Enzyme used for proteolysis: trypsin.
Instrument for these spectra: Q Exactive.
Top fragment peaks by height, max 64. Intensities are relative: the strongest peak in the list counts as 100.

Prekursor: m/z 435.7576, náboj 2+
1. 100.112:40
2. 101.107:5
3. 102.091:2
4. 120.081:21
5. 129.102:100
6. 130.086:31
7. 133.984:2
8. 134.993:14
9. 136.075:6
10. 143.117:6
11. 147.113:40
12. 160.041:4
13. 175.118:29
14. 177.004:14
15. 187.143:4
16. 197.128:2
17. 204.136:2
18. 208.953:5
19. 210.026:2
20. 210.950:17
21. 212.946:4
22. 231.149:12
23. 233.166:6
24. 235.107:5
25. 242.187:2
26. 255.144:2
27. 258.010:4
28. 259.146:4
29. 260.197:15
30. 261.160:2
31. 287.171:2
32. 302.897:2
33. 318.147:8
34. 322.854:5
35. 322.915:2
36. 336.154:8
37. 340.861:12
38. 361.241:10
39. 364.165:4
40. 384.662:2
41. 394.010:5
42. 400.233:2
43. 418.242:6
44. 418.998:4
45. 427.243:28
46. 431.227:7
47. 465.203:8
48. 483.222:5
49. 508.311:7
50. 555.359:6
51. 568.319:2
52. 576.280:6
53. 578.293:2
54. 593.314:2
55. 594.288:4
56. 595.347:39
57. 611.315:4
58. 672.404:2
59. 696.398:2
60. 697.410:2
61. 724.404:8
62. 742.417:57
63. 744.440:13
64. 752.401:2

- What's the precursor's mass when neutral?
  Result 869.501 Da; calc: (m/z − 1.00728) × 2.

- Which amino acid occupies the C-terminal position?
  Lysine, K.

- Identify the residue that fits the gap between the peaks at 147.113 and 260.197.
  The peaks are 113.084 apart, matching leucine or isoleucine (L/I) with residue mass 113.084.

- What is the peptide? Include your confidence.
  KFSFTLK
Estimated probability: 0.98

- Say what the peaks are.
  147.113 y1; 260.197 y2; 361.241 y3; 508.311 y4; 595.347 y5; 742.417 y6; 611.315 b5; 724.404 b6; 129.102 y1-18; 130.086 y1-17; 242.187 y2-18; 259.146 b2-17; 593.314 b5-18; 594.288 b5-17; 101.107 a1; 427.243 precursor-17^2; 235.107 internal FS; 318.147 internal SFT-18; 336.154 internal SFT; 483.222 internal FSFT; 120.081 imm F

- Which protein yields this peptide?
  Oligopeptide-binding protein AppA (appA, P42061), residues 382 to 388.

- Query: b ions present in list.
  b5 and b6.

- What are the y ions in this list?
  y1, y2, y3, y4, y5 and y6.

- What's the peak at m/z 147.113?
  It is y1 at m/z 147.113: the last residue (K), charge 1+.